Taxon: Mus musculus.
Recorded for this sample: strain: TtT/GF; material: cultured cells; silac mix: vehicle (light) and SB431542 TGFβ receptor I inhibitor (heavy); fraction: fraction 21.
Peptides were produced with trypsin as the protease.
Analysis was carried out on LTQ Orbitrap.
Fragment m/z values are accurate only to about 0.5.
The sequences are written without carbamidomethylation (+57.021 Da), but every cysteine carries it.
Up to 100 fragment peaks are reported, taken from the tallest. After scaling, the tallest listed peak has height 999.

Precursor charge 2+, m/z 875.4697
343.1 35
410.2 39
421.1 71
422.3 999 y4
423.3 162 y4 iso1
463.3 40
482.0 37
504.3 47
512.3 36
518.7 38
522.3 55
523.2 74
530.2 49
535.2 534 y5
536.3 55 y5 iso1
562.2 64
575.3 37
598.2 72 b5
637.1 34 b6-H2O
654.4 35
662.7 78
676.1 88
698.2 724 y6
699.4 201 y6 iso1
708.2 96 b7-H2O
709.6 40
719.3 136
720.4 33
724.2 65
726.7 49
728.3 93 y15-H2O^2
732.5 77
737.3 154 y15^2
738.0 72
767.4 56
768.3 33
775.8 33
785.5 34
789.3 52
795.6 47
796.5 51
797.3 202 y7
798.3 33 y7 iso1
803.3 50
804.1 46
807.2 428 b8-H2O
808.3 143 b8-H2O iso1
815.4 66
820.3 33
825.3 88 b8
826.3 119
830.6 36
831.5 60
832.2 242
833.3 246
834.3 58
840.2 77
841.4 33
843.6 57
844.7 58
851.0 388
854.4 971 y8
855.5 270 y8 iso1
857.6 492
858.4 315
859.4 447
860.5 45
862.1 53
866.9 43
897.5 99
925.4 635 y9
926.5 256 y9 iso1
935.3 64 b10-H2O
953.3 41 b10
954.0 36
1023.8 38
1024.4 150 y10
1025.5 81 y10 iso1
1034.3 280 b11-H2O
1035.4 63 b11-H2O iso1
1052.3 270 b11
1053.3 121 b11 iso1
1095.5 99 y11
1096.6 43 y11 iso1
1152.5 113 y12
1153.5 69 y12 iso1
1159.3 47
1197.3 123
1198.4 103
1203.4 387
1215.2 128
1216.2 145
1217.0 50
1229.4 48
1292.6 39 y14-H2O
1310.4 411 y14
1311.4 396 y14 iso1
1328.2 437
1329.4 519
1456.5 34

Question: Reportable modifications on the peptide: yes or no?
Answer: Yes. To be listed: a heavy SILAC label on R17.

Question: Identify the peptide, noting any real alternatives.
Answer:
- YLYGTGAVAGVYLPGSR[Label:13C(6)] | 0.99

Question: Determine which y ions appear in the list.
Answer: y4, y5, y6, y7, y8, y9, y10, y11, y12, y14 and y15.

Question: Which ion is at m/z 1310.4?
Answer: The ion y14 accounts for m/z 1310.4: the last 14 residues (GTGAVAGVYLPGSR), charge 1+.

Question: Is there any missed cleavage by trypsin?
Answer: Count: 0.

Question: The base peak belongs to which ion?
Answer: m/z 422.3 = y4; the last 4 residues (PGSR), charge 1+.